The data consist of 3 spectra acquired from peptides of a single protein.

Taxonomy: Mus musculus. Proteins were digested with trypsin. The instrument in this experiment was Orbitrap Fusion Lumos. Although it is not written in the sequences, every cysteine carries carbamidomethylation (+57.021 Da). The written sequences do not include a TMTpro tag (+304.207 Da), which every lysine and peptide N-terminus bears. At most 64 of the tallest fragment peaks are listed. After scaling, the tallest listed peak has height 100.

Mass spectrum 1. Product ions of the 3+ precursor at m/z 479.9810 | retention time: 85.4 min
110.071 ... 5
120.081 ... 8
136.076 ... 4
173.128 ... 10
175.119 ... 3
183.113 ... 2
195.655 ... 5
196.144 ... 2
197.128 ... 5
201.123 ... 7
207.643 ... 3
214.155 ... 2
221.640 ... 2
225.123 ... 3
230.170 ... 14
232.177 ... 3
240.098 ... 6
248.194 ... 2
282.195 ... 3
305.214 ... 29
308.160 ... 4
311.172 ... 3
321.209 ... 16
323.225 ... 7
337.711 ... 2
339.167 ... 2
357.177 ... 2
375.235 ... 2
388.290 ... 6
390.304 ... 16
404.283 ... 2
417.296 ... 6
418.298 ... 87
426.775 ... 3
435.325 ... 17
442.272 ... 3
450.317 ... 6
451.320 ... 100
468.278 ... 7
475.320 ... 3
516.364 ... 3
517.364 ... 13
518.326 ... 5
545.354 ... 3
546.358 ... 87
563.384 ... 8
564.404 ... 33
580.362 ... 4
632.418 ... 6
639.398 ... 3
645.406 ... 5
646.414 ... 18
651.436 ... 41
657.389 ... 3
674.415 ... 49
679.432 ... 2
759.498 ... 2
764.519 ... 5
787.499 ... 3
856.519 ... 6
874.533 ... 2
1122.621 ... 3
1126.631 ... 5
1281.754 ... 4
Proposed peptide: LQQLSLK, probability 0.99
Peak annotations:
451.320 → y1
418.298 → b1
546.358 → b2
674.415 → b3
651.436 → y3
564.404 → y2
305.214 → tag ion
390.304 → a1
173.128 → internal-LS-CO
201.123 → internal-LS
856.519 → b5-H2O
764.519 → y4
787.499 → b4
657.389 → b3-NH3
874.533 → b5
183.113 → internal-LS-H2O

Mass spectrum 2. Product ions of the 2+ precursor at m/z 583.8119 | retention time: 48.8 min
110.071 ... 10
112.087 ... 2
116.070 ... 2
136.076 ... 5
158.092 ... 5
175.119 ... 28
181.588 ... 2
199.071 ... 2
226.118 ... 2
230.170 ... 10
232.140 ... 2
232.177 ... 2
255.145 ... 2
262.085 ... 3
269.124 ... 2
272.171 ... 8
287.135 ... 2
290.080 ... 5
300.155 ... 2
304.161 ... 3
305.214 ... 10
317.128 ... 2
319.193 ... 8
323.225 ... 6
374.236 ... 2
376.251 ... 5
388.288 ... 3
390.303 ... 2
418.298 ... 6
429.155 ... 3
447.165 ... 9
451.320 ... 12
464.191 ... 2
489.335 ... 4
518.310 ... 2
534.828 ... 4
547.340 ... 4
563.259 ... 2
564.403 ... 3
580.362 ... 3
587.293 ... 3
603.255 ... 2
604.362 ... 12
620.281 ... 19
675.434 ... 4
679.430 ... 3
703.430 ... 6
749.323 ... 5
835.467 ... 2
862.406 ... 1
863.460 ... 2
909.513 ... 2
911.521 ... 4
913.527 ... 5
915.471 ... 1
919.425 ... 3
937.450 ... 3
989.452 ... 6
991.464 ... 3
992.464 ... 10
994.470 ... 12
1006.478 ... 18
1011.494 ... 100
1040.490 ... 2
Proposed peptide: LEGVCER, probability 0.99
Peak annotations:
175.119 → y1
620.281 → y5
604.362 → b3
305.214 → tag ion
447.165 → y3-NH3
703.430 → b4
418.298 → b1
158.092 → y1-NH3
749.323 → y6
675.434 → a4
547.340 → b2
304.161 → y2
390.303 → a1
112.087 → immonium R-NH3
603.255 → y5-NH3
464.191 → y3
863.460 → b5
317.128 → internal-GVC
835.467 → a5
287.135 → y2-NH3
563.259 → y4

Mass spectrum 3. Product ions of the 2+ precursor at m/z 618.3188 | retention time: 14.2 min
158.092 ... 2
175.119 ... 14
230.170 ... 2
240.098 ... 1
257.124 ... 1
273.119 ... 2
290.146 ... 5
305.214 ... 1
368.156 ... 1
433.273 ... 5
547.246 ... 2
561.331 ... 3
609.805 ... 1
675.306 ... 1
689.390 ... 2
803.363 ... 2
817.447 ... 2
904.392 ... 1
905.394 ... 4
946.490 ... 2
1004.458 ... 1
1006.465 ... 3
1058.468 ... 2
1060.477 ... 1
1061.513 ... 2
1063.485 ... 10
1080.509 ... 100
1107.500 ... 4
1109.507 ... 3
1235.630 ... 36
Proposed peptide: QQQQEDR, probability 0.99
Peak annotations:
1235.630 → parent
175.119 → y1
290.146 → y2
433.273 → b1
561.331 → b2
803.363 → y6
1061.513 → b6
946.490 → b5
158.092 → y1-NH3
817.447 → b4
689.390 → b3
547.246 → y4
273.119 → y2-NH3
609.805 → parent-NH3++
305.214 → tag ion
675.306 → y5

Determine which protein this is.
EMILIN-1 (Emilin1, Q99K41).

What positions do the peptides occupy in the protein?
QQQQEDR (315-321), LEGVCER (731-737), LQQLSLK (805-811).

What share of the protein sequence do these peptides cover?
Covered: 21 of 1017 residues = 2%.